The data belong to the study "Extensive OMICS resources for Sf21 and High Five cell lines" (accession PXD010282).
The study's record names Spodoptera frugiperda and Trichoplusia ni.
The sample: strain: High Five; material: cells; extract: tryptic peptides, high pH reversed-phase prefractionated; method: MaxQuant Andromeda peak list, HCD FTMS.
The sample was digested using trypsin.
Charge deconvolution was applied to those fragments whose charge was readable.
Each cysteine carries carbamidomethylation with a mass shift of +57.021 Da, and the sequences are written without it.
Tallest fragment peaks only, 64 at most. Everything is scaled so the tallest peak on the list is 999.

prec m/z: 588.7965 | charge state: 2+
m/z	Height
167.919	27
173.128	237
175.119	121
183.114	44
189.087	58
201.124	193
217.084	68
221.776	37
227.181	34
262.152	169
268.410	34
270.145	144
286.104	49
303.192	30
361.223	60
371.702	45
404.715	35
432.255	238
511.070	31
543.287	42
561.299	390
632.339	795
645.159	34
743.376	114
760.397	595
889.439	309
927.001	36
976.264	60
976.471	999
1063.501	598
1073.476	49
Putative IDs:
  LSSEQAEAVSR: confident, 99%
Modifications: none
Formula: C47H81N15O20
Calculated monoisotopic mass: 1175.5782 Da
Mass error: +0.2 ppm
Cleavages seen: 10 of 10
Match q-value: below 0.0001
Organism: Trichoplusia ni
Neutral mass: 1175.578 Da
Explained peaks: a2 = 173.128; y1 = 175.119; b2-H2O = 183.114; int SE-CO = 189.087; b2 = 201.124; int SE = 217.084; y2 = 262.152; b3-H2O = 270.145; y3 = 361.223; y4 = 432.255; y5-H2O = 543.287; y5 = 561.299; y6 = 632.339; y7-NH3 = 743.376; y7 = 760.397; y8 = 889.439; y9 = 976.471; y10 = 1063.501